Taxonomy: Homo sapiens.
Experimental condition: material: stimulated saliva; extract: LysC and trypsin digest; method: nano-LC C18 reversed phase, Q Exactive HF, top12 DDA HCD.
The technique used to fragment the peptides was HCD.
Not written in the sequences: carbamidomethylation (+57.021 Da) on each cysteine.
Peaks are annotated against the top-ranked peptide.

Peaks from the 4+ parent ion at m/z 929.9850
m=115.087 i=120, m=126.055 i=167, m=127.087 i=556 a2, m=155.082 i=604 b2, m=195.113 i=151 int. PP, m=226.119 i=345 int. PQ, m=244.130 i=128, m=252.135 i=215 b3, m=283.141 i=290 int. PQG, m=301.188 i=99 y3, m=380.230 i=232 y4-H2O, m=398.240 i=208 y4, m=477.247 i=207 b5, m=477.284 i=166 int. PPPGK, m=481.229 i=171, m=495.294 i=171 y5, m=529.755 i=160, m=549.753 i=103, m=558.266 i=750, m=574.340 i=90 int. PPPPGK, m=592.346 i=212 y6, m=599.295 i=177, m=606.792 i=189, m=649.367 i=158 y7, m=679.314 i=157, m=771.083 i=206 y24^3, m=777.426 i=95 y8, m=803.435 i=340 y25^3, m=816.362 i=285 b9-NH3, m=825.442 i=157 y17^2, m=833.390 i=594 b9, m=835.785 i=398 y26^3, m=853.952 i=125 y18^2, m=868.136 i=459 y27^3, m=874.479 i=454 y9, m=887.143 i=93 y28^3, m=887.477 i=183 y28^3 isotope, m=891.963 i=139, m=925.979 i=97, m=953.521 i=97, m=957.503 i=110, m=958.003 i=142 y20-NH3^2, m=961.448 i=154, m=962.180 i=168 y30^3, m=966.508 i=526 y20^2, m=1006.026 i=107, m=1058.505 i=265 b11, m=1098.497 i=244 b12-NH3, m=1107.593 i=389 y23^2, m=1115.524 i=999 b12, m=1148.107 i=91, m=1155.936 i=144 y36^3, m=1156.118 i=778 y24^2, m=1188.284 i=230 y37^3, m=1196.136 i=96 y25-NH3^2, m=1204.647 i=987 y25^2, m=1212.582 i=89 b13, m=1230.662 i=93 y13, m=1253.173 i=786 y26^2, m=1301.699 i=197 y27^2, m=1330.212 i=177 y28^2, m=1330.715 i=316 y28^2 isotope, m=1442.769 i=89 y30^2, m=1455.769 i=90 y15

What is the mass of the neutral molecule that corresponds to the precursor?
3715.911 Da. Working: subtract the proton mass 1.00728 from the m/z, then multiply by 4.

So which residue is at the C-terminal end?
Lysine (K).

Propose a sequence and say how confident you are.
GPPPQGGNQPQGPPPPPGKPQGPPPQGGNKPQGPPPPGK (fairly confident) / PGPPQGGNQPQGPPPPPGKPQGPPPQGGNKPQGPPPPGK (doubtful)

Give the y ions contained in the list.
y3, y4, y5, y6, y7, y8, y9, y13, y15, y17, y18, y20, y23, y24, y25, y26, y27, y28, y30, y36 and y37.